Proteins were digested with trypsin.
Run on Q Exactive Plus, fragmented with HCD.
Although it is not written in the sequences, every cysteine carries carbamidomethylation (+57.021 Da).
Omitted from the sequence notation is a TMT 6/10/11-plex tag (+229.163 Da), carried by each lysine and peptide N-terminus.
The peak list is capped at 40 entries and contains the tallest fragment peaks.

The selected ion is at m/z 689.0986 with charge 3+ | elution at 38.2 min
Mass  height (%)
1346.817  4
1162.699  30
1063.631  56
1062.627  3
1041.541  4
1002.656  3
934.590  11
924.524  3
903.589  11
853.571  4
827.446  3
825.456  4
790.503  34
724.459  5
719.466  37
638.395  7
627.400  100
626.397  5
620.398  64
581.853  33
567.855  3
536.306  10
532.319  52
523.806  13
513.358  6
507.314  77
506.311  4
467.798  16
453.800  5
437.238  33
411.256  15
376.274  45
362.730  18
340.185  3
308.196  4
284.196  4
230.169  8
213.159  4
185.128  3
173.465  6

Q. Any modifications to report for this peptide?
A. Negative.

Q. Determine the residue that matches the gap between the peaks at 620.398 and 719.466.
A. Measured gap 99.068 versus residue mass 99.068: a match to valine (V).

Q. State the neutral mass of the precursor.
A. It is 2064.274 Da, since (m/z − 1.00728) × 3 gives that value.

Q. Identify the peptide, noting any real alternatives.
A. LGLNPPIEVLAVLMK, 99%

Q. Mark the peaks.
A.
ion	m/z
int. LA	185.128
int. VL	213.159
whole tag	230.169
int. VLA	284.196
int. PPI	308.196
int. PIE	340.185
y1	376.274
int. PPIE	437.238
y2	507.314
b3	513.358
int. PPIEV	536.306
y3	620.398
b4	627.400
y4	719.466
b5	724.459
y5	790.503
y6	903.589
b7	934.590
y7	1002.656
b8	1063.631
b9	1162.699
b11	1346.817

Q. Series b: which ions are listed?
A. b3, b4, b5, b7, b8, b9 and b11.

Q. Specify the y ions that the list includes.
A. y1, y2, y3, y4, y5, y6 and y7.

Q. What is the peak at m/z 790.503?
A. It is y5 at m/z 790.503: the last 5 residues (AVLMK), charge 1+.

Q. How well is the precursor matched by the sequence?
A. Expected m/z 689.1002; deviation -2.3 ppm.